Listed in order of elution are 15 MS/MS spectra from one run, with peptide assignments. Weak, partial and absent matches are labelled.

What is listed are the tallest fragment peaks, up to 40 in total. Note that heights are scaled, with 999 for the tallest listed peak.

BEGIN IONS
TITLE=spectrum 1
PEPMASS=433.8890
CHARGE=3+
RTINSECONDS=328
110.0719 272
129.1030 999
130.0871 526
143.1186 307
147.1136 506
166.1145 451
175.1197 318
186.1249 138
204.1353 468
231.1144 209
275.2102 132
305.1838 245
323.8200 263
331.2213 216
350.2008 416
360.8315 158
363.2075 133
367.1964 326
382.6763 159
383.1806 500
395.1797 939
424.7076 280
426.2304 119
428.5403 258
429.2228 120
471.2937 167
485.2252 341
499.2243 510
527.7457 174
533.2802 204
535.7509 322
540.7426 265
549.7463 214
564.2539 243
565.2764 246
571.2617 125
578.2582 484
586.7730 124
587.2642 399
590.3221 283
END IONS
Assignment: AVDDKM[Oxidation]HQIAR [tentative]
Labelled peaks: 175.1197: y1, 143.1186: a2, 110.0719: H immonium, 565.2764: y9²⁺, 527.7457: b9²⁺

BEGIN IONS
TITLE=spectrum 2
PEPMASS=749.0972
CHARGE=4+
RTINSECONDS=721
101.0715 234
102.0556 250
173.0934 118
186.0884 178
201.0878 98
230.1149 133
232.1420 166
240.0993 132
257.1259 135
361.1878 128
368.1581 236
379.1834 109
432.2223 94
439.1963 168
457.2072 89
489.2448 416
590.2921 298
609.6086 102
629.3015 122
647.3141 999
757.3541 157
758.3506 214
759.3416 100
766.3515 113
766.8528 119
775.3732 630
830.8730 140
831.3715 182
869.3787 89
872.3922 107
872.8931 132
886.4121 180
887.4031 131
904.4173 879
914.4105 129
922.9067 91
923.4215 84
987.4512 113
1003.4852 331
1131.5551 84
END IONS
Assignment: EAGQAQMNKGAGTSAEETTQVEQGTGAEGR [fairly confident]
Mods: none | Calculated monoisotopic mass: 2992.3428 Da | Error: +5.6 ppm | Source protein: Uncharacterized protein (DEACI_1926, A0A8S0WFQ9)
Labelled peaks: 647.3141: y7, 904.4173: y9, 775.3732: y8, 489.2448: y5, 1003.4852: y10, 590.2921: y6, 102.0556: a1, 368.1581: b4-H2O, 101.0715: Q immonium, 758.3506: y8-NH3, 831.3715: b17²⁺ M+1, 886.4121: y9-H2O, 186.0884: internal-GQ, 439.1963: b5-H2O, 232.1420: y2, 830.8730: b17²⁺, 257.1259: internal-AGQ, 230.1149: a3, 240.0993: b3-H2O, 872.8931: b18-H2O²⁺ M+1, 361.1878: y3, 629.3015: y7-H2O, 766.8528: b16²⁺ M+1, 173.0934: a2, 766.3515: b16²⁺, 379.1834: y8-H2O²⁺, 872.3922: b18-H2O²⁺, 201.0878: b2, 432.2223: y4, 922.9067: b19-H2O²⁺, 457.2072: b5, 1131.5551: y11

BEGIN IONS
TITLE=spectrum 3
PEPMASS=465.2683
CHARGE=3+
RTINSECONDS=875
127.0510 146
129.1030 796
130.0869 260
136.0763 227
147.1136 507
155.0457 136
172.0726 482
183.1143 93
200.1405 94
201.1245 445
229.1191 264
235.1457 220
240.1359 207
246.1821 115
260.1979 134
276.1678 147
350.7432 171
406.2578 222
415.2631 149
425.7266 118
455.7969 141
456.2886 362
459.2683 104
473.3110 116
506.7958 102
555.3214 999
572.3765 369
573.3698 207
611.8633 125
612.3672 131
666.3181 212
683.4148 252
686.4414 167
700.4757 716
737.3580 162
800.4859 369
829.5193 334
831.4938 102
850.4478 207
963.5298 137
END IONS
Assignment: GNLPQREPEILK [fairly confident]
Mods: none | Calculated monoisotopic mass: 1392.7725 Da | Error: +7.6 ppm | Source protein: Isoleucine--tRNA ligase (ileS, A0A8S0W560)
Labelled peaks: 555.3214: y9²⁺, 129.1030: y1-H2O, 147.1136: y1, 172.0726: b2, 130.0869: y1-NH3, 737.3580: internal-PQREPE, 155.0457: b2-NH3, 260.1979: y2, 612.3672: y10²⁺ M+1, 611.8633: y10²⁺, 459.2683: parent-H2O³⁺, 506.7958: y8²⁺

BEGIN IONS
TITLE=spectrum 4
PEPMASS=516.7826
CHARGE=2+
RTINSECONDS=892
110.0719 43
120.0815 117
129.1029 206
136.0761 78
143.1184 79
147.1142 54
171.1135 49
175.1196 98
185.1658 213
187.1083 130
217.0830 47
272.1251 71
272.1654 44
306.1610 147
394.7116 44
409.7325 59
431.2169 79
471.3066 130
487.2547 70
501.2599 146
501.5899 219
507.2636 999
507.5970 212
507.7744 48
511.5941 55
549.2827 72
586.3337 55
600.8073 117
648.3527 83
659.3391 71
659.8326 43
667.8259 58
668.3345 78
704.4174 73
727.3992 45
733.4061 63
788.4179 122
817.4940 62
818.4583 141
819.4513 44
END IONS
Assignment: DVGLVKDMR [confident]
Mods: none | Calculated monoisotopic mass: 1031.5434 Da | Error: +7.0 ppm | Source protein: HTH ArsR-type DNA-binding domain protein (DEACI_0593, A0A8S0WG07)
Labelled peaks: 306.1610: y2, 818.4583: y7, 187.1083: a2, 175.1196: y1, 648.3527: y5, 549.2827: y4, 272.1251: b3, 409.7325: y7²⁺, 507.7744: parent-H2O²⁺, 727.3992: b7

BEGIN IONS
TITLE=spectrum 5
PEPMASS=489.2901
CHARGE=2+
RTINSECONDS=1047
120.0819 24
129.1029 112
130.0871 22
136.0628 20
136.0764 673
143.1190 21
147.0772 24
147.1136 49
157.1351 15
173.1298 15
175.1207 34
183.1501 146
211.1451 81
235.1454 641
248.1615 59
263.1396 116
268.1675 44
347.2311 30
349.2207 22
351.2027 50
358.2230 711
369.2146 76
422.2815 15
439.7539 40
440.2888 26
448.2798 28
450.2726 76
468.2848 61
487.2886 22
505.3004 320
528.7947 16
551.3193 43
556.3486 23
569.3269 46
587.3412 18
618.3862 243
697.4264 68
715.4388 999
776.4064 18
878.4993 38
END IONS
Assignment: VYPLGTVTK [confident]
Mods: none | Calculated monoisotopic mass: 976.5593 Da | Error: +6.5 ppm | Source protein: Dihydroorotase (pyrC, A0A8S0W549)
Labelled peaks: 715.4388: y7, 358.2230: y7²⁺, 136.0764: Y immonium, 235.1454: a2, 505.3004: y5, 618.3862: y6, 183.1501: internal-PL-CO, 263.1396: b2, 129.1029: y1-H2O, 211.1451: internal-PL, 369.2146: internal-PLGT, 697.4264: y7-H2O, 468.2848: internal-PLGTV, 248.1615: y2, 147.1136: y1, 268.1675: internal-PLG, 439.7539: y8²⁺, 878.4993: y8, 347.2311: y3, 448.2798: y4, 130.0871: y1-NH3, 487.2886: y5-H2O, 349.2207: y7-H2O²⁺

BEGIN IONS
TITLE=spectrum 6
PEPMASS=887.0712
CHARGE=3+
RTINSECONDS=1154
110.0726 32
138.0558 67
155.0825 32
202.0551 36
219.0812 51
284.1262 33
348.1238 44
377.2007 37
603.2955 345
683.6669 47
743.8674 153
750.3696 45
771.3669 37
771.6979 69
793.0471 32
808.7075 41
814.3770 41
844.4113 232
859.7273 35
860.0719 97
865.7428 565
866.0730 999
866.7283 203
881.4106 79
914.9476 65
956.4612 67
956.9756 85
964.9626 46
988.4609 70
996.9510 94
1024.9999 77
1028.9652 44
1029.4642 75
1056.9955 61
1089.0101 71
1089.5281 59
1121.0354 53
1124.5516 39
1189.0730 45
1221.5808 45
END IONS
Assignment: AM[Oxidation]EAGAHM[Oxidation]INDQWGLQRDPEMAR [fairly confident]
Mods: oxidation on M2 and oxidation on M8 | Calculated monoisotopic mass: 2658.1737 Da | Error: +6.8 ppm | Source protein: Dihydropteroate synthase (DEACI_0549, A0A8S0Y1S9)
Labelled peaks: 866.0730: parent-CH4SO³⁺ M+1, 865.7428: parent-CH4SO³⁺, 603.2955: y5, 743.8674: y12²⁺, 1024.9999: y17-CH4SO²⁺, 1029.4642: b18²⁺ M+1, 988.4609: y16²⁺, 771.6979: y20³⁺ M+1, 956.4612: y16-CH4SO²⁺, 914.9476: y15²⁺, 1056.9955: y17²⁺, 1121.0354: y19²⁺, 219.0812: b2, 1028.9652: b18²⁺, 348.1238: b3, 814.3770: y21³⁺, 771.3669: y20³⁺, 377.2007: y3, 284.1262: b3-CH4SO, 110.0726: H immonium, 155.0825: b2-CH4SO

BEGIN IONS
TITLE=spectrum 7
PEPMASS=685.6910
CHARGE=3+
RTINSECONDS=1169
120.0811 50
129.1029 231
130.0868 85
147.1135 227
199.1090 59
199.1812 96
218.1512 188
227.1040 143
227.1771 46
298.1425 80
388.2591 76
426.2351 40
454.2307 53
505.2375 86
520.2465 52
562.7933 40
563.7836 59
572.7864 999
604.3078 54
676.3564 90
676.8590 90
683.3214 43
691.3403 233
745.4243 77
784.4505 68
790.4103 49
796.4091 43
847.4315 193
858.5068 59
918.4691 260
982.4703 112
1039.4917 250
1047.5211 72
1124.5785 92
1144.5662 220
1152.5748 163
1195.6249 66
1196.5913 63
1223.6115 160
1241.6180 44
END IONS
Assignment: SAVKFILEHNTQPNVDDK [tentative]
Labelled peaks: 129.1029: y1-H2O, 147.1135: y1, 676.8590: b12-NH3²⁺ M+1, 676.3564: b12-NH3²⁺, 130.0868: y1-NH3, 120.0811: F immonium, 790.4103: b14²⁺
Likely also present: LLPEAGVSVGESGR (2+), giving 227.1771: b2, 505.2375: y5, 604.3078: y6, 691.3403: y7, 847.4315: y9, 918.4691: y10, 1144.5662: y12

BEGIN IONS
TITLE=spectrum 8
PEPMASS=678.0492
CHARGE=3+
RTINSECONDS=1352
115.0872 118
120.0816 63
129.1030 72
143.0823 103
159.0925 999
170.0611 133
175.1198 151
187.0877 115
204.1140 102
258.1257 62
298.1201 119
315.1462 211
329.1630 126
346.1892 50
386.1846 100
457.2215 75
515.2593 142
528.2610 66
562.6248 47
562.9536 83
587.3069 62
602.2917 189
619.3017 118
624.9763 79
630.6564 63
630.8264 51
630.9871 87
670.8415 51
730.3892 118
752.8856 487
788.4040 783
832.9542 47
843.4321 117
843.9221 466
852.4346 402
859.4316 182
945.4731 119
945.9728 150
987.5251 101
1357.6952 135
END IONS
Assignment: VAVVDGQGGGIGKHIVEQLR [tentative]
Labelled peaks: 175.1198: y1
Likely also present: AAWQAFPSWKEKSPQDR (3+), giving 143.0823: b2, 329.1630: b3, 457.2215: b4, 515.2593: y4, 602.2917: y5, 730.3892: y6, 859.4316: y7, 987.5251: y8

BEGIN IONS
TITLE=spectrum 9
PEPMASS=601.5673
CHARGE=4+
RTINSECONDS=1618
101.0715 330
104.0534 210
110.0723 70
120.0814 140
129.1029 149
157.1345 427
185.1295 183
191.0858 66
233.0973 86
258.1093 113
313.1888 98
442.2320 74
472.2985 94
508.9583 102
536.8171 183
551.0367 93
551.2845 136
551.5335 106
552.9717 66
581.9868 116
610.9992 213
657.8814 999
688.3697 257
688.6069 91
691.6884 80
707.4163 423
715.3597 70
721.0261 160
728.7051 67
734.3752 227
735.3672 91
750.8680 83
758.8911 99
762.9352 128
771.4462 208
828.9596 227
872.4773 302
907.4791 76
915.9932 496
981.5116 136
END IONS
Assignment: ALQEMSSDQVIEEVKASGLRGR [confident]
Mods: none | Calculated monoisotopic mass: 2402.2224 Da | Error: +7.4 ppm | Source protein: NADH:ubiquinone reductase (H+-translocating) (DEACI_0615, A0A8S0WF70)
Labelled peaks: 657.8814: y12²⁺, 915.9932: y17²⁺, 157.1345: a2, 707.4163: y13²⁺, 101.0715: Q immonium, 872.4773: y16²⁺, 828.9596: y15²⁺, 610.9992: y17³⁺, 104.0534: M immonium, 771.4462: y14²⁺, 536.8171: y10²⁺, 185.1295: b2, 981.5116: y18²⁺, 762.9352: y14-NH3²⁺, 581.9868: y16³⁺, 258.1093: internal-QE, 313.1888: b3, 472.2985: y9²⁺, 907.4791: y17-NH3²⁺, 442.2320: b4, 552.9717: y15³⁺

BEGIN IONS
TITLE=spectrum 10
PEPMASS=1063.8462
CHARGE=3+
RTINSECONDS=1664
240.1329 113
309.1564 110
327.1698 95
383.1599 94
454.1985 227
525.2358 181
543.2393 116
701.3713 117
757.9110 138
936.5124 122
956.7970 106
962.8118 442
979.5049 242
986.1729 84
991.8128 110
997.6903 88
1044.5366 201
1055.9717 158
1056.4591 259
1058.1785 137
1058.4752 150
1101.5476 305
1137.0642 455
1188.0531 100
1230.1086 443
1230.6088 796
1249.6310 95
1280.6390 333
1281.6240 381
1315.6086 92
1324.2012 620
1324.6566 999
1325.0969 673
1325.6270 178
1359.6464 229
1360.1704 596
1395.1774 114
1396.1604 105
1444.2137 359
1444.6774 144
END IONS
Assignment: ESSPAASTWADESQEVLAGTGERELGGNGRK [fairly confident]
Mods: none | Calculated monoisotopic mass: 3188.4970 Da | Error: +6.2 ppm | Source protein: Uncharacterized protein (DEACI_1926, A0A8S0WFQ9)
Labelled peaks: 1230.6088: y23²⁺ M+1, 1137.0642: y22²⁺, 1230.1086: y23²⁺, 962.8118: y28³⁺, 1280.6390: y24²⁺, 1101.5476: y21²⁺, 979.5049: y19²⁺, 1359.6464: y26²⁺, 454.1985: b5-H2O, 525.2358: b6-H2O, 757.9110: y15²⁺, 1058.1785: parent-NH3³⁺, 701.3713: y14²⁺, 543.2393: b6, 1395.1774: y27²⁺, 327.1698: internal-SPAA, 383.1599: b4-H2O, 1315.6086: y25-NH3²⁺

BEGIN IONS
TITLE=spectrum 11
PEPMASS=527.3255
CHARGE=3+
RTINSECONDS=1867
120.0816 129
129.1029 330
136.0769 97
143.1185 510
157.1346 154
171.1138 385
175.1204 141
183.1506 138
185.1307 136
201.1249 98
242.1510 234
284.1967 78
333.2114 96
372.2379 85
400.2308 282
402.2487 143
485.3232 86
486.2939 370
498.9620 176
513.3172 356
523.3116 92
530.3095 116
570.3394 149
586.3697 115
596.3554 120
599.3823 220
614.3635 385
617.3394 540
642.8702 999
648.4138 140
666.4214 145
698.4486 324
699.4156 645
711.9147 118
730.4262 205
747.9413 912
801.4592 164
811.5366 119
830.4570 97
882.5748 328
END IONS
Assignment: ELKVPVLALSQLNR [confident]
Mods: none | Calculated monoisotopic mass: 1578.9457 Da | Error: +5.7 ppm | Source protein: Replicative DNA helicase (DEACI_0411, A0A8S0VVM0)
Labelled peaks: 617.3394: y5, 730.4262: y6, 801.4592: y7, 666.4214: b6, 402.2487: y3, 175.1204: y1, 648.4138: b6-H2O, 530.3095: y4
Likely also present: AVALVLPELK (2+), giving 171.1138: b2, 242.1510: b3, 486.2939: y4, 599.3823: y5, 698.4486: y6, 811.5366: y7, 882.5748: y8

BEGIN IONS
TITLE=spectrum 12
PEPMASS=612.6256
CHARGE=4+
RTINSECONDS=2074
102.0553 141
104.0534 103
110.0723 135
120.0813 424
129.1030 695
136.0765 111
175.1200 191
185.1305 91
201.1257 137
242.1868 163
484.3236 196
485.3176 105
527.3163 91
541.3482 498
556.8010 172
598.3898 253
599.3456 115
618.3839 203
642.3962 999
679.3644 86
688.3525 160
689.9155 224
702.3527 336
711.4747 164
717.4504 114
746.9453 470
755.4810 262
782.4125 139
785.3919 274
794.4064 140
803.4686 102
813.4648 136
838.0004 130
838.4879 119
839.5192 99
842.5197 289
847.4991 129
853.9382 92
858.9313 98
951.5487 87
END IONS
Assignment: LKSVGILPKELAENLSITGPVLR [confident]
Mods: none | Calculated monoisotopic mass: 2446.4523 Da | Error: +8.6 ppm | Source protein: NADH-quinone oxidoreductase subunit D (nuoD, A0A8S0X0P8)
Labelled peaks: 642.3962: y6, 541.3482: y5, 746.9453: b14²⁺, 842.5197: y8, 755.4810: y7, 598.3898: b6, 689.9155: b13²⁺, 484.3236: y4, 175.1200: y1, 711.4747: b7, 242.1868: b2, 102.0553: E immonium, 201.1257: internal-LS, 838.0004: b16-H2O²⁺, 838.4879: b16-NH3²⁺, 485.3176: b5, 803.4686: b15²⁺, 185.1305: internal-LA

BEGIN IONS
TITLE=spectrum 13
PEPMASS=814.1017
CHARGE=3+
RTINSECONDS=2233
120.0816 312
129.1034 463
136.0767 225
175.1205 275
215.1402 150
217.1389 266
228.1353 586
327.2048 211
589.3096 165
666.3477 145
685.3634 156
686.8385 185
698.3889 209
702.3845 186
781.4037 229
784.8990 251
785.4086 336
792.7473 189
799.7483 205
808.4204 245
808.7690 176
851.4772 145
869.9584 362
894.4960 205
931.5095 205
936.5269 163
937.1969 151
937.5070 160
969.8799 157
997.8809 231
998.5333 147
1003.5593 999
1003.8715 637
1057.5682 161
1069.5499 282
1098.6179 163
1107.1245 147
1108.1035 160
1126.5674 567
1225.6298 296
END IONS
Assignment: INVFDILGPVM[Oxidation]VGPSSSHTAGAVR [fairly confident]
Mods: oxidation on M11 | Calculated monoisotopic mass: 2439.2580 Da | Error: +10.3 ppm | Source protein: L-serine deaminase (DEACI_0847, A0A8S0WQN3)
Labelled peaks: 228.1353: b2, 1126.5674: y12, 869.9584: y18²⁺, 120.0816: F immonium, 1225.6298: y13, 1069.5499: y11, 175.1205: y1, 784.8990: y16²⁺, 808.4204: parent-NH3³⁺, 781.4037: y8-NH3, 327.2048: b3, 702.3845: b6, 686.8385: y14²⁺, 589.3096: b5, 685.3634: b6-NH3

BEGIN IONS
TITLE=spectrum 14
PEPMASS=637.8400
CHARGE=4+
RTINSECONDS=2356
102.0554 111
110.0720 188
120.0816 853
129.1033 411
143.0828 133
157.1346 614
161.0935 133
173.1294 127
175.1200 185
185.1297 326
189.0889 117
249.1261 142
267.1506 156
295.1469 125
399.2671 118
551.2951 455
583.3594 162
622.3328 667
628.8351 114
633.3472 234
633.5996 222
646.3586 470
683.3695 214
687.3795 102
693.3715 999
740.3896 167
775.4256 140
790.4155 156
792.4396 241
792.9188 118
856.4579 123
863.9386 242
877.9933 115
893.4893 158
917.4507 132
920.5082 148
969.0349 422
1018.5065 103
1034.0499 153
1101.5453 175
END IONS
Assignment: STFFEPEELWREAEPKIAQLK [tentative]
Labelled peaks: 120.0816: F immonium, 646.3586: y16³⁺, 969.0349: y16²⁺, 129.1033: y1-H2O, 920.5082: y15²⁺, 161.0935: a2, 399.2671: y7²⁺, 189.0889: b2, 102.0554: E immonium
Likely also present: ALFDEKGWATVAAFQTR (3+), giving 175.1200: y1, 185.1297: b2, 551.2951: y4, 622.3328: y5, 693.3715: y6, 792.4396: y7, 893.4893: y8, 1018.5065: b9

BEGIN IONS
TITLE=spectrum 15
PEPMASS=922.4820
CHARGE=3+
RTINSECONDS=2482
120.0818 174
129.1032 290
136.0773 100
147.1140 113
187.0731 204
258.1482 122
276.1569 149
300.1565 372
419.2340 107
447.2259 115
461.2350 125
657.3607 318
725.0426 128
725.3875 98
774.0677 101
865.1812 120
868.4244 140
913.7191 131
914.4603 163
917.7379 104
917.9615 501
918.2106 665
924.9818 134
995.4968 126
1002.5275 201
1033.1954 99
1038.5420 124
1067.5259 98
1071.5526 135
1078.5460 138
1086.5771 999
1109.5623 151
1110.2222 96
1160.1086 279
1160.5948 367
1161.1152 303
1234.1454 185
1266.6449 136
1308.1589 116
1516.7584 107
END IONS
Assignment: GELFFPAGVIFDNRFGNVQPVDQAK [fairly confident]
Mods: none | Calculated monoisotopic mass: 2764.3973 Da | Error: +9.7 ppm | Source protein: Ferredoxin hydrogenase (DEACI_0833, A0A8S0WWC6)
Labelled peaks: 1086.5771: y20²⁺, 300.1565: b3, 657.3607: y6, 129.1032: y1-H2O, 1160.1086: y21²⁺, 187.0731: b2, 1002.5275: y18²⁺, 120.0818: F immonium, 461.2350: y4, 1038.5420: y10-NH3, 447.2259: b4, 147.1140: y1, 419.2340: a4

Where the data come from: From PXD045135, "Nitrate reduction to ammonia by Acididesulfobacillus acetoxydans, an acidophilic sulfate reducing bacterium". Source species: Acididesulfobacillus acetoxydans. Sample details: strain: DSM 29876; material: cells; medium: anoxic basal medium with glycerol and yeast extract; time: mid-exponential phase; treatment: sulfate as electron acceptor (20 mM sulfate). Peptides were produced with trypsin as the protease. Recorded with HCD fragmentation (instrument: Orbitrap Exploris 480).